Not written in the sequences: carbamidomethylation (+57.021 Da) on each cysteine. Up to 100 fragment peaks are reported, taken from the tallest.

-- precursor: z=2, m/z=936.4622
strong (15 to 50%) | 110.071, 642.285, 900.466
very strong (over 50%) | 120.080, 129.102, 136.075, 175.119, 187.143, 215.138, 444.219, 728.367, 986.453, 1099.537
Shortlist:
1. TLGSDWLIEEGLNPGDR | probable, 90%
Mods: none; Chemical formula: C81H126N22O29; Precursor error: +2.0 ppm; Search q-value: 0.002
Annotated peaks:
y1: 175.119
a2: 187.143
b2: 215.138
y4: 444.219
b6-H2O: 642.285
y7: 728.367
y9: 986.453
y10: 1099.537

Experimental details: Experimental condition: material: biological traces on historical clothing; extract: SDS-PAGE single band, trypsin digest. Digestion enzyme: trypsin. Acquisition was done on Orbitrap Astral.